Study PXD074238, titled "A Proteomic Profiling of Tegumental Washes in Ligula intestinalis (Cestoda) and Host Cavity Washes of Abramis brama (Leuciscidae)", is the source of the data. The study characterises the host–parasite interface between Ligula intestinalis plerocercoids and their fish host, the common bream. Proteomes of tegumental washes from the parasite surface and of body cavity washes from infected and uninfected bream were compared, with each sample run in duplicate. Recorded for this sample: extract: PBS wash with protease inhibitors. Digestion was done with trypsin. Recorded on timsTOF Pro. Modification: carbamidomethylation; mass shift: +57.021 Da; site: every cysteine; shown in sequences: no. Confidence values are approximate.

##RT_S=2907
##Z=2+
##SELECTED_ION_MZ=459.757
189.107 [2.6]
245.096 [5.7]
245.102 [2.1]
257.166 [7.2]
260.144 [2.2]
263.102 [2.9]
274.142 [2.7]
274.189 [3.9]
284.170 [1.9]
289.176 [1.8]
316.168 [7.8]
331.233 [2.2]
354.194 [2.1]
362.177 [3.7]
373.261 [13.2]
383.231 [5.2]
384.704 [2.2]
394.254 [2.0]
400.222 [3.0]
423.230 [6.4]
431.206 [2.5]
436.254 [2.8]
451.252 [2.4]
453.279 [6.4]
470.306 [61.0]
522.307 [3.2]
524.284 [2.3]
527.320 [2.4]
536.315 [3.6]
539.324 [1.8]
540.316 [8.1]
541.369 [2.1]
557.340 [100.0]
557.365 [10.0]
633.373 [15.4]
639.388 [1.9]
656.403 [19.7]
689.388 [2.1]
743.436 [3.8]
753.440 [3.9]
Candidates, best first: {"[Formyl]-FSVSPVVR": "fairly high, 90%"}
Modifications: formylation on the N-terminus | Molecular formula: C42H67N11O12 | Matched intensity: 71% | Bonds covered: 6 of 7 | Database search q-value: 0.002 | Order not fixed by the main ion series: V7-R8
Fragment annotation: 557.340 is y5 | 470.306 is y4 | 656.403 is y6 | 373.261 is y3 | 540.316 is y5-17 | 453.279 is y4-17 | 245.096 is b2-18 | 383.231 is internal-VSPV | 274.189 is y2 | 743.436 is y7 | 362.177 is b3 | 263.102 is b2 | 274.142 is internal-SVS | 639.388 is y6-17 | 539.324 is y5-18